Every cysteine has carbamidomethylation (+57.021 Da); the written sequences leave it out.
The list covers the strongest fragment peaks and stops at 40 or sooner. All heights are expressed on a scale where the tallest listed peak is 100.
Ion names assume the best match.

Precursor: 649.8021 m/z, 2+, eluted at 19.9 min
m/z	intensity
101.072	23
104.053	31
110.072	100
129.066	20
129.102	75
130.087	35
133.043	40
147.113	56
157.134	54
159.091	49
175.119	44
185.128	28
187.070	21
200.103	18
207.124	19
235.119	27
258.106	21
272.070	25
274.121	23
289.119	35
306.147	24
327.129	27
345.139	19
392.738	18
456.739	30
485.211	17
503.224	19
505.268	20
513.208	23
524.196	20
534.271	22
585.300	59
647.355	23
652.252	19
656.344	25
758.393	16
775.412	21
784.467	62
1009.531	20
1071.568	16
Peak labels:
147.113 y1 +K
534.271 y6
647.355 y7 +L
775.412 y8 +Q
456.739 y9++ +H
1009.531 y10 +P
505.268 y10++
524.196 b4
652.252 b5 +Q
129.102 y1-H2O
130.087 y1-NH3
758.393 y8-NH3
272.070 b2-H2O
200.103 int. GAA
101.072 imm Q
104.053 imm M
110.072 imm H
133.043 imm C(cam)
Shortlist:
* [+42.0106]-SCPHQLGAAGMK - very high
Elemental formula: C53H87N17O17S2 | Precursor mass error: -0.8 ppm | Protein match: Leukotriene A 4 hydrolase (EmuJ_000972400, A0A068YFE2) | Residues: 2-13 | Measured neutral mass: 1297.590 Da

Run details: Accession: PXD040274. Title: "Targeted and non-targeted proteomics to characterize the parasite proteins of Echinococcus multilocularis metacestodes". Organism(s): Echinococcus multilocularis. Sample details: material: metacestode vesicle tissue; method: nanoLC C18, Q Exactive, data-dependent label-free. Peptides were generated by digestion with trypsin. The spectra were recorded with HCD fragmentation.